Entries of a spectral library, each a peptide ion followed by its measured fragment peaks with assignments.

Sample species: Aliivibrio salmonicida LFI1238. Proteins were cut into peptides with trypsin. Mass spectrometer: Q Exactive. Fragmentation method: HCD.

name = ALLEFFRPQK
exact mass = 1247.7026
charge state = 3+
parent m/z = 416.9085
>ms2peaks
87.100  9
88.040  2
91.385  1
92.175  3
102.055  14 <imm E>
103.055  1
110.071  10
112.087  2 <imm R-NH3>
115.087  3
120.081  74 <imm F>
129.102  15 <y1-H2O+>
130.050  1
130.086  14 <y1-NH3+>
147.113  17 <y1+>
152.107  2
157.108  2
157.133  100 <a2+>
158.130  1
175.119  2
177.102  2
183.149  2
185.128  20 <b2+>
185.165  2
187.071  2
195.087  2
197.128  2
199.180  14 <internal LL-CO>
205.097  3
215.139  41 <internal LE-CO>
219.149  2
226.118  5 <internal PQ>
227.175  5 <internal LL>
231.112  3
243.134  27 <internal LE>
246.181  5
246.631  4
249.123  6 <internal EF-CO>
267.149  2
275.077  2
277.118  3 <internal EF>
287.150  3
292.104  2
297.654  2
304.177  1 <internal FR>
310.114  11
320.166  1
334.139  2
337.186  2
372.224  8 <y3+>
390.201  2 <internal LEF>
407.168  3
411.734  11 <y6++>
442.276  2
450.271  4
451.244  2 <internal FFR>
467.251  11 <y7-H2O++>
476.256  8 <y7++>
492.256  3
511.298  2 <y4-NH3+>
520.251  5
528.325  6 <y4+>
532.798  10 <y8++>
547.298  3
561.301  3
562.272  3
579.312  2
658.365  2 <y5-NH3+>
675.393  16 <y5+>
676.348  2
693.370  2
694.368  6
822.461  30 <y6+>
918.480  2
933.491  2 <y7-H2O+>
934.485  2 <y7-NH3+>
951.503  12 <y7+>
Probability correct: 99%

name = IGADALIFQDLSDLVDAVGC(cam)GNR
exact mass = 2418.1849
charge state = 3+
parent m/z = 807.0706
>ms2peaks
169.134  5
171.113  4 <b2+>
175.087  5
175.119  26 <y1+>
183.113  9 <internal LS-H2O>
183.149  18
185.129  12 <internal AL>
185.165  10 <internal LV-CO>
187.072  5 <internal AD>
187.144  5
197.129  8
199.181  5 <internal LI-CO>
201.087  4
201.123  19 <internal LS>
203.066  4 <internal SD>
211.144  12
213.160  4 <internal LV>
215.103  6 <internal VD>
215.139  12
226.082  4
227.175  5 <internal LI>
229.118  27 <internal DL>
242.150  9 <b3+>
243.134  8
244.093  11 <internal QD>
244.166  4
276.135  9 <internal FQ>
285.156  4
286.139  11 <internal VDA>
294.144  4
298.139  5 <internal DLS-H2O>
298.213  4 <internal ALI>
300.156  12 <internal DAL>
312.155  9
315.130  10 <internal GADA>
316.150  10 <internal DLS>
325.187  10
326.171  13
342.203  4
346.184  11 <y3+>
357.177  24 <b4+>
382.209  5
383.193  10
391.162  16 <internal FQD>
400.219  9 <a5+>
410.202  9 <b5-H2O+>
428.214  29 <b5+>
441.198  4
452.252  9
463.304  9
470.261  3
496.278  15
504.245  13 <internal IFQD>
506.215  17 <y4+>
510.267  4
513.304  11 <a6+>
541.299  58 <b6+>
546.209  5 <y5-NH3+>
546.289  12
562.371  10
563.236  100 <y5+>
565.230  5
567.242  4
585.252  16
609.363  4
626.391  5 <a7+>
636.373  4 <b7-H2O+>
654.381  32 <b7+>
661.315  13
662.303  39 <y6+>
688.292  9
688.365  5
691.414  5
706.304  13
709.353  4
733.341  46 <y7+>
774.400  25
790.483  24
801.452  4 <b8+>
819.387  10
848.367  75 <y8+>
887.490  16
903.569  25
919.539  4
930.513  4
947.435  32 <y9+>
956.522  4
968.543  4
988.534  26
1016.647  19
1020.613  5
1044.537  9 <b10+>
1045.545  9 <b10+ 13C>
1101.612  10
1158.624  4
1262.571  5 <y12+>
1263.586  10
1342.655  4 <b13-NH3+>
1359.680  26 <b13+>
2416.285  4
Probability correct: 99%

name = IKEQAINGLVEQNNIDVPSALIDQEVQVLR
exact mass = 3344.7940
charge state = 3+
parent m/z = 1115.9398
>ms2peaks
229.093  5 <internal NN>
229.118  4 <internal VE>
238.118  10 <internal PSA-H2O>
240.098  7 <internal EQ-H2O>
240.134  2
242.186  4 <b2+>
243.109  3 <internal QN>
244.093  2 <internal DQ>
256.129  15 <internal PSA>
258.108  5 <internal EQ>
285.156  9 <internal ING>
288.203  8 <y2+>
311.135  4 <internal EQA-H2O>
329.145  3 <internal EQA>
340.125  3
341.218  9 <internal QVL>
342.177  3 <internal NNI>
343.161  4 <internal NID>
353.218  2 <b3-H2O+>
354.141  2
356.193  2 <internal AING>
357.151  2 <internal QNN>
357.177  4 <internal VEQ>
369.213  15 <internal PSAL>
371.229  3 <b3+>
384.224  4 <internal NGLV>
386.203  2 <internal KEQ>
387.271  7 <y3+>
396.224  2
414.198  2
424.219  2
425.214  2
440.180  2
442.230  3 <internal EQAI>
451.157  3
453.209  3
454.302  3
457.204  4 <internal NNID>
457.240  4 <internal KEQA>
467.225  2
468.183  3
469.165  2
482.297  5 <internal PSALI>
485.236  2 <internal QEVQ>
486.192  2 <internal EQNN>
499.287  3 <b4+>
515.330  11 <y4+>
568.234  3
570.325  9 <b5+>
581.267  5
585.261  5
597.326  4 <internal PSALID>
598.322  3
599.278  3
614.398  12 <y5+>
683.409  10 <b6+>
697.278  2
698.347  2
714.304  3
734.412  10 <y13++>
743.441  6 <y6+>
767.898  2 <b14-NH3++>
776.410  4 <b14++>
796.346  2
797.453  5 <b7+>
813.372  3
832.952  2 <b15++>
854.479  7 <b8+>
871.499  26 <y7+>
881.956  2 <b16-NH3++>
890.465  3 <b16++>
950.534  2 <b9-NH3+>
966.531  5
967.027  7
967.553  9 <b9+>
982.493  2
983.489  2
986.526  35 <y8+>
1049.605  3 <b10-NH3+>
1066.627  12 <b10+>
1082.579  2 <y9-NH3+>
1097.519  2
1099.611  27 <y9+>
1195.673  5 <b11+>
1212.696  16 <y10+>
1283.735  8 <y11+>
1323.733  3 <b12+>
1370.767  9 <y12+>
1438.776  2
1449.812  3 <y13-H2O+>
1450.803  5 <y13-NH3+>
1467.817  100 <y13+>
1491.719  3
1492.722  3
1566.885  8 <y14+>
1664.895  2 <b15+>
1681.913  15 <y15+>
1779.928  2 <b16+>
1780.928  3 <b16+ 13C>
1878.994  5 <b17+>
Probability correct: 99%